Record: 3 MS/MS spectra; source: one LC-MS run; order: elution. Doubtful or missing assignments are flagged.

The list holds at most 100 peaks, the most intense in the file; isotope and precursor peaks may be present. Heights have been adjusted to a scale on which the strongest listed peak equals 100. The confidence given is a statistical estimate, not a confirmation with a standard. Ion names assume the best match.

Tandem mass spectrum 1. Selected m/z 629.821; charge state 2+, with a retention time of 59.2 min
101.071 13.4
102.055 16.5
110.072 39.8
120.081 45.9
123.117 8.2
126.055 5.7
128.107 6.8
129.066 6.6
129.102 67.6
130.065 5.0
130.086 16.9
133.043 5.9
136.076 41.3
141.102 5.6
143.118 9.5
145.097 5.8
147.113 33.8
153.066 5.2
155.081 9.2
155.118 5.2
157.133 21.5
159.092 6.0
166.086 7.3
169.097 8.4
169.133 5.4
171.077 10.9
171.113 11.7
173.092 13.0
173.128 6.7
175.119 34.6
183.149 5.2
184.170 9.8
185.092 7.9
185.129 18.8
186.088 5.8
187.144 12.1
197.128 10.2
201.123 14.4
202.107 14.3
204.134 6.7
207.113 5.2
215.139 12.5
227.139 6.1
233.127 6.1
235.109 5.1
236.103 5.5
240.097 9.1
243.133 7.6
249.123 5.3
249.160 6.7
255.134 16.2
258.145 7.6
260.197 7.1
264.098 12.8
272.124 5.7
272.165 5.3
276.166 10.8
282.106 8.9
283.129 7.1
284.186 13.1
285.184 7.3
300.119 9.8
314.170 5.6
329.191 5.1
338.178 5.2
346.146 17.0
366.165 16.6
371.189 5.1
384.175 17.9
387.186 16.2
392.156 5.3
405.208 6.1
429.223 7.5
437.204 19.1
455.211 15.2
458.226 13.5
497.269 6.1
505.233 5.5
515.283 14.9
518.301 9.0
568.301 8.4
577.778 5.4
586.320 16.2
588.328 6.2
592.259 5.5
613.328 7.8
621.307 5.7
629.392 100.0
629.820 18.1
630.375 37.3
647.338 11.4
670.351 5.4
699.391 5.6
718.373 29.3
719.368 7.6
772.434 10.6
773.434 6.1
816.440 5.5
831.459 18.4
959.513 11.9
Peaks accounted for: no ion series assigned
Top hit: not identified

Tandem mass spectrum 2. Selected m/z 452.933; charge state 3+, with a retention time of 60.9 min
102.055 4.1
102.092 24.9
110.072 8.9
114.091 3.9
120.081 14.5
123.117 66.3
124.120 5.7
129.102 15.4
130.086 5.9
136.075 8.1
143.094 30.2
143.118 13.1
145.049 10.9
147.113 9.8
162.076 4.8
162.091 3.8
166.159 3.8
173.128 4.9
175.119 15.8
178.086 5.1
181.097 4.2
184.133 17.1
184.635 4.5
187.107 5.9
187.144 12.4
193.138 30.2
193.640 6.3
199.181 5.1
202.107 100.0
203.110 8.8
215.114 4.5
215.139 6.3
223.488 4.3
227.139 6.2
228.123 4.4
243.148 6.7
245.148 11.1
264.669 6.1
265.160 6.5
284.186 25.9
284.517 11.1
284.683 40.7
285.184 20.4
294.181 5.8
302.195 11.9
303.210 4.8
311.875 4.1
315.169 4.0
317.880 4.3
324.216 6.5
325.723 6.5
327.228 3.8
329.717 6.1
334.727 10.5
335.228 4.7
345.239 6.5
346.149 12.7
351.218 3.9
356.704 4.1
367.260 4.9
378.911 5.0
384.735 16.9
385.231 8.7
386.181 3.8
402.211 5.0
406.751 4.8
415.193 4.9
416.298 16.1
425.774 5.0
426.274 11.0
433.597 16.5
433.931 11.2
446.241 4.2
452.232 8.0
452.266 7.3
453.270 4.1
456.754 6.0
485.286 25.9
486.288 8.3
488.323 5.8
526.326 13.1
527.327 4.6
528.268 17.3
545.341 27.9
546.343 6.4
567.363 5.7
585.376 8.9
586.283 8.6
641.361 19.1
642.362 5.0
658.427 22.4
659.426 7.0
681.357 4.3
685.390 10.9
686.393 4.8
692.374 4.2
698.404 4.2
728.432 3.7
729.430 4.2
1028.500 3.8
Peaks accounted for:
imm(E) 102.055
y1-H2O 129.102
y1-NH3 130.086
y1 147.113
y5(2+) 329.717
y3 416.298
y4-H2O 527.327
y4 545.341
y4 M+1 546.343
y5 658.427
y5 M+1 659.426
b7-H2O 681.357
Top hit: IAETLGNIERLK - weak

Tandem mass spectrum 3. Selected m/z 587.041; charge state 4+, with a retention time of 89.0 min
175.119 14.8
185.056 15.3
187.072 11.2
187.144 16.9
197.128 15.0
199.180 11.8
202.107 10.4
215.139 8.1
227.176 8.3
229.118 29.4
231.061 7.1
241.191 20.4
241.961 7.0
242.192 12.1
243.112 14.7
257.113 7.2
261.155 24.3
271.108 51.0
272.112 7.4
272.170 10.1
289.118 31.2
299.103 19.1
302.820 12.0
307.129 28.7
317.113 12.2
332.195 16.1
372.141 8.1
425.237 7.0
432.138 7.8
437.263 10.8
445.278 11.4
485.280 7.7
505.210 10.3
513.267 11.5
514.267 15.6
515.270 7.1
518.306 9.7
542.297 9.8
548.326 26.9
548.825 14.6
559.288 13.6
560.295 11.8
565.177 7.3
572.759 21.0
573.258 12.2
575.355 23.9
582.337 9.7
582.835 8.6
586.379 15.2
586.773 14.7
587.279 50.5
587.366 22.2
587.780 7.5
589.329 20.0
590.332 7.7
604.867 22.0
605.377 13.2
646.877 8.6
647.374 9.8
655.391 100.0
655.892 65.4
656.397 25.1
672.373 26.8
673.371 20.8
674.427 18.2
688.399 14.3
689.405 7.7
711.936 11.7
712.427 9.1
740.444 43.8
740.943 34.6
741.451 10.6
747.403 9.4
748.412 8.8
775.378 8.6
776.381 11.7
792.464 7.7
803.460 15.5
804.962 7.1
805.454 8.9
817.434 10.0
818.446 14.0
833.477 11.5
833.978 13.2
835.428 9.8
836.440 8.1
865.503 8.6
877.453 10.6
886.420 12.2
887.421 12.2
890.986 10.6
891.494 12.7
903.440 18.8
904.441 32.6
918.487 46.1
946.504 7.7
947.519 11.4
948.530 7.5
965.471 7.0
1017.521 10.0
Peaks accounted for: no ion series assigned
Top hit: unknown

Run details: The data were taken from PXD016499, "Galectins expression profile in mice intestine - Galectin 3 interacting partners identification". Derived from Mus musculus. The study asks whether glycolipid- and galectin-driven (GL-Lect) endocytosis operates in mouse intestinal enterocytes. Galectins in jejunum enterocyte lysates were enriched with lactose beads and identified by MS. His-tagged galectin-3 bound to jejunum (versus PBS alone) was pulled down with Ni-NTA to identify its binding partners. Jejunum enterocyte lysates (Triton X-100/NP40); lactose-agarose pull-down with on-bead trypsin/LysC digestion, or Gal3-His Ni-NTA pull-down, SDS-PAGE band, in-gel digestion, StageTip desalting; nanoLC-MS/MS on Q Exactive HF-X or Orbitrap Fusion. Recorded for this sample: strain: C57BL/6; material: jejunum enterocytes. Protein cleavage by trypsin. Fragmentation mode: HCD.